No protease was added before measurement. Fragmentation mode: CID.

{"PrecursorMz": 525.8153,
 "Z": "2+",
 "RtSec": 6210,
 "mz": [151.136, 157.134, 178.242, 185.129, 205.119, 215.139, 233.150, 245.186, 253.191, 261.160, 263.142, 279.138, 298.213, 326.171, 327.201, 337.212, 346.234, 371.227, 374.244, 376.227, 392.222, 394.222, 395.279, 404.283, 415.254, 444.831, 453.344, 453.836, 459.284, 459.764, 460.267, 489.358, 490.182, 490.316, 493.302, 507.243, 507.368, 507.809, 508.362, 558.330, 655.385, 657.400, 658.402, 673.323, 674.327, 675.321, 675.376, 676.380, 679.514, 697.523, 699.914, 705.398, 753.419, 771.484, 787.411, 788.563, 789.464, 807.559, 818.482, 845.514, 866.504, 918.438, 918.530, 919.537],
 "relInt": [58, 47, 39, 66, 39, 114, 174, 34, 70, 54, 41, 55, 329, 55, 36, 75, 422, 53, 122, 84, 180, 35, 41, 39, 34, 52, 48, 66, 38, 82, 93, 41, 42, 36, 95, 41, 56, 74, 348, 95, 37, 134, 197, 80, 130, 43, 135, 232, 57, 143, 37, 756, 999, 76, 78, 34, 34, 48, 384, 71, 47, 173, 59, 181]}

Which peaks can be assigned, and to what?
753.419 -> y6, 705.398 -> b6, 346.234 -> y3, 818.482 -> b7, 298.213 -> b3, 919.537 -> b8, 233.150 -> y2, 215.139 -> y2-H2O, 558.330 -> b5, 493.302 -> y4, 185.129 -> b2, 157.134 -> a2, 866.504 -> y7

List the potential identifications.
AIIPYFITL
Assignment confidence: very strong, 99%
Another precursor seems to contribute: FLLPSVIM[Oxidation]I [z=2] - 261.160 -> b2, 279.138 -> y2, 374.244 -> b3, 392.222 -> y3, 657.400 -> b6, 675.376 -> y6